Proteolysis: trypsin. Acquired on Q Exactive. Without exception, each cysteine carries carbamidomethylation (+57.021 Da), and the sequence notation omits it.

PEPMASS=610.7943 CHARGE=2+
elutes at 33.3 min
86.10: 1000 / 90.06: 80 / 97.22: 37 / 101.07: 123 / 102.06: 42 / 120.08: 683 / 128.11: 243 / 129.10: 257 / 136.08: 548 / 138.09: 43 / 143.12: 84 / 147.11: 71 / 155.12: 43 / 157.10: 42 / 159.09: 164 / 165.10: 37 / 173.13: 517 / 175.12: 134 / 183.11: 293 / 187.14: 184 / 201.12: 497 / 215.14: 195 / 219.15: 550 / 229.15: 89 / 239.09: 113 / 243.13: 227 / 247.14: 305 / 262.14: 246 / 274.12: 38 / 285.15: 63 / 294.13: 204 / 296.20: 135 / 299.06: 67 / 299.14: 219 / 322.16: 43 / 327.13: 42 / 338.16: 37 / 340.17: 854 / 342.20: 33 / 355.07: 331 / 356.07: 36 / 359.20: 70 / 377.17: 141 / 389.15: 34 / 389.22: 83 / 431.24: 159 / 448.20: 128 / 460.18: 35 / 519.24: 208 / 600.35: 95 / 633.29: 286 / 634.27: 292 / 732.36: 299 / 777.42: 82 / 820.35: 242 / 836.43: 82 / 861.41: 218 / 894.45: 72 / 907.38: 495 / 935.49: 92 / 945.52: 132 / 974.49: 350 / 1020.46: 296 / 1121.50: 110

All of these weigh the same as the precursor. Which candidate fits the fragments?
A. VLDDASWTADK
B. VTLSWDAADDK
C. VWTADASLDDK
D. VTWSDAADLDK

Chosen: B (VTLSWDAADDK). How many b and y ions does each candidate match? 3 for A, 11 for B, 4 for C and 5 for D.

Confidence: 0.99
Fragment matches: 147.11 [y1] | 262.14 [y2] | 377.17 [y3] | 448.20 [y4] | 519.24 [y5] | 634.27 [y6] | 820.35 [y7] | 907.38 [y8] | 1020.46 [y9] | 1121.50 [y10] | 201.12 [b2] | 129.10 [y1-H2O] | 183.11 [b2-H2O] | 296.20 [b3-H2O] | 173.13 [a2] | 389.15 [internal-SWD] | 460.18 [internal-SWDA] | 86.10 [imm L/I] | 159.09 [imm W]